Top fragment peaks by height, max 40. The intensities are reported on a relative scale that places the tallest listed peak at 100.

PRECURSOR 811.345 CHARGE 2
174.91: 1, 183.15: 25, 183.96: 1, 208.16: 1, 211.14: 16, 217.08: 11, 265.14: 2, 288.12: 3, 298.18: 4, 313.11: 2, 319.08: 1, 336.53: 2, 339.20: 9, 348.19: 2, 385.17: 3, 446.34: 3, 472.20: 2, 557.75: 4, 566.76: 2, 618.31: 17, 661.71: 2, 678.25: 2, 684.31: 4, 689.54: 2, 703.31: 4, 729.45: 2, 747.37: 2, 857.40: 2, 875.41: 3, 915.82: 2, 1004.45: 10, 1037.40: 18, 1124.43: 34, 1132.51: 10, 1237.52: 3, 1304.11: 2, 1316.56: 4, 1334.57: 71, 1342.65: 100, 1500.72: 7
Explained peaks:
1334.57 y13
1124.43 y11
1037.40 y10
217.08 b2
1316.56 y13-18
703.31 y14^2
298.18 int(PLS)
288.12 b3
385.17 b4
1237.52 y12
348.19 y3
Putative peptide: SEAPLSGSEDADDSNK
Posterior probability: 0.90
Runners-up: nothing close
Modifications: none | Calculated mass: 1620.6751 Da | Share of listed intensity explained: 40% | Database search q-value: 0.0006 | From protein: Eukaryotic translation initiation factor 5B (Eif5b, Q05D44) | Protein positions: 132-147 | Residues the ladder does not order: S1-E2, G7-D13, S14-K16

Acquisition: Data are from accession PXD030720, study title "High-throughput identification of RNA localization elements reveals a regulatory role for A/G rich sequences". The analysed material came from Mus musculus. Recorded for this sample: material: RNA pull-down eluate from differentiated neuronal cell lysate; extract: desthiobiotinylated RNA affinity purification. The protein sample was treated with trypsin for digestion. Instrument for these spectra: Q Exactive HF. Multiply charged fragments may be listed at their singly charged m/z, since the data were charge-deconvoluted.